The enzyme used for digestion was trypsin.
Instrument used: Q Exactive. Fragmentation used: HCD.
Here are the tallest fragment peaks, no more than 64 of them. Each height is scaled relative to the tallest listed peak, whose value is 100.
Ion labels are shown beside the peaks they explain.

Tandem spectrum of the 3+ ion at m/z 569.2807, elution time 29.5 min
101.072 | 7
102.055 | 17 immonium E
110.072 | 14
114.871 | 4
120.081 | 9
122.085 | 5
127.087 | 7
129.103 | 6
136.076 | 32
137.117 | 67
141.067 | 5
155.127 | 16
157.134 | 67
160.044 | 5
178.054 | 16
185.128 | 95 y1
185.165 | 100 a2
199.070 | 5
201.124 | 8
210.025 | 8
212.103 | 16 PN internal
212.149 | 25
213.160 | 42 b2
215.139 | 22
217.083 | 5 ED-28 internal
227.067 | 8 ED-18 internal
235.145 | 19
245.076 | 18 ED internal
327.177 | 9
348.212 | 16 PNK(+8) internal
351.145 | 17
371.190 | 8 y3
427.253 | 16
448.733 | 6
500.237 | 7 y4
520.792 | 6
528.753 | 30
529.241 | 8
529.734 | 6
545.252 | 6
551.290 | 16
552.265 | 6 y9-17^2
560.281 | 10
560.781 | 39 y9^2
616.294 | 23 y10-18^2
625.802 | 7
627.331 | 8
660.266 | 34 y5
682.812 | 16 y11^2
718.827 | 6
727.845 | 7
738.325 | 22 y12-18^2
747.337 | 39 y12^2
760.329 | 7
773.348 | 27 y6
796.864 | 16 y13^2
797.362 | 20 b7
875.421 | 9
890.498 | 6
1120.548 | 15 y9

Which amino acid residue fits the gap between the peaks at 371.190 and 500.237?
The residue mass of glutamate (E) is 129.043, which matches the gap of 129.047.

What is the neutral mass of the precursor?
First m/z − 1.00728, then × 3: 1704.820 Da.

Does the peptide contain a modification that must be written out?
Yes, a heavy SILAC label on K8, carbamidomethylation on C10 and a heavy SILAC label on R14.

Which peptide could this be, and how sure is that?
- IVEDEPNK(+8)IC(cam)EADR(+10), very strong, 99%

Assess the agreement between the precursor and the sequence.
Theoretical m/z 569.2775; mass error +5.6 ppm.

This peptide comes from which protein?
Exportin-2 (CSE1L, P55060, Homo sapiens), residues 76 to 89.

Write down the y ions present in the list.
y1, y3, y4, y5, y6, y9, y11, y12 and y13.

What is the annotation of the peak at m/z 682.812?
That peak, m/z 682.812, is y11^2: the last 11 residues (DEPNKICEADR), charge 2+.